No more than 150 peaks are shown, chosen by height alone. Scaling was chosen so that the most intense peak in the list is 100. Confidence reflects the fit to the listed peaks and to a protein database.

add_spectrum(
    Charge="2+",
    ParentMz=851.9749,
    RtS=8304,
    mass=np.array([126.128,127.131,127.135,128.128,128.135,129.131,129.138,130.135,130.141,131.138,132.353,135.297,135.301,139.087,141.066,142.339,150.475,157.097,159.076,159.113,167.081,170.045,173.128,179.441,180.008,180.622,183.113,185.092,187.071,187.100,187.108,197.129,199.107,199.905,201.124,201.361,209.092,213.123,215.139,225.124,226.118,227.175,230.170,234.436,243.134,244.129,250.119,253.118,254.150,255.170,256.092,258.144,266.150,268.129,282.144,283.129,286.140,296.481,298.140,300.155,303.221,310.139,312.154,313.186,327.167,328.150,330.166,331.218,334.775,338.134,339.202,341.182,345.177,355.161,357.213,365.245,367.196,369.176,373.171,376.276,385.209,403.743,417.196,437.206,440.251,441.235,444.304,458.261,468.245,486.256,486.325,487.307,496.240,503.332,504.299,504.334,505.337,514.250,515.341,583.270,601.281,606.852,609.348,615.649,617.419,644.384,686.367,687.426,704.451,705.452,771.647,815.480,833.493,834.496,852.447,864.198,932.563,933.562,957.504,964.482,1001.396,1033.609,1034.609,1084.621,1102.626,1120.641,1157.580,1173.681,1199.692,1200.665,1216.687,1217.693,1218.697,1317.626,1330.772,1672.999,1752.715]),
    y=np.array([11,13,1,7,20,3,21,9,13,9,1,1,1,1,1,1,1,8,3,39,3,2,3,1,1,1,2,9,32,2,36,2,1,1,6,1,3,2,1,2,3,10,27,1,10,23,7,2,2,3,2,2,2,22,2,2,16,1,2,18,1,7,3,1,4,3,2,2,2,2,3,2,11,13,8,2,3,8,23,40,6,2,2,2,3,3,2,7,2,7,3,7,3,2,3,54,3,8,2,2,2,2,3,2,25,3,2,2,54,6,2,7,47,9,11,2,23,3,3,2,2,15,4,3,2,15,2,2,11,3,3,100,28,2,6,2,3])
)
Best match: SVGELPSTVESLQK[TMT6plex]
Chance of being right: 0.99
Formula: C71[13C]4H128N17[15N]O26; Mass error: +0.0 ppm; Explained intensity: 84%; Bond coverage: 12 of 13; Protein: Cytoskeleton-associated protein 4 (CKAP4, Q07065); Location: 492-505; Neutral mass: 1701.935 Da; Residues the ladder does not order: S1-V2
Marked peaks: reporter 126.128, reporter 127.131, reporter 127.135, reporter 128.128, reporter 128.135, reporter 129.131, reporter 129.138, reporter 130.135, reporter 130.141, reporter 131.138, int. VG 157.097, int. GE-CO 159.076, a2 159.113, int. PS-H2O 167.081, int. TV-CO 173.128, int. TV-H2O 183.113, int. PS 185.092, int. GE 187.071, b2 187.108, int. TV 201.124, int. EL-CO 215.139, int. EL-H2O 225.124, b3-H2O 226.118, intact tag 230.170, int. EL 243.134, b3 244.129, int. VGE-H2O 268.129, int. GEL-H2O 282.144, int. VGE 286.140, int. GEL 300.155, int. TVE-H2O 312.154, int. TVE 330.166, a4 345.177, b4-H2O 355.161, b4 373.171, y1 376.276, int. PSTV 385.209, int. STVE 417.196, a5 458.261, b5-H2O 468.245, b5 486.256, y2-H2O 486.325, y2-NH3 487.307, y2 504.334, y2 isotope 505.337, int. PSTVE 514.250, int. PSTVES 601.281, y9++ 609.348, y3 617.419, y4-NH3 687.426, y4 704.451, y4 isotope 705.452, y5-H2O 815.480, y5 833.493, y5 isotope 834.496, y6 932.563, y6 isotope 933.562, y7 1033.609, y7 isotope 1034.609, y8-H2O 1102.626, y8 1120.641, y9-H2O 1199.692, y9-NH3 1200.665, y9 1217.693, y9 isotope 1218.697, y10 1330.772

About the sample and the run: The sample was taken from Homo sapiens. The proteins had been digested by trypsin. Measured on Q Exactive (HCD).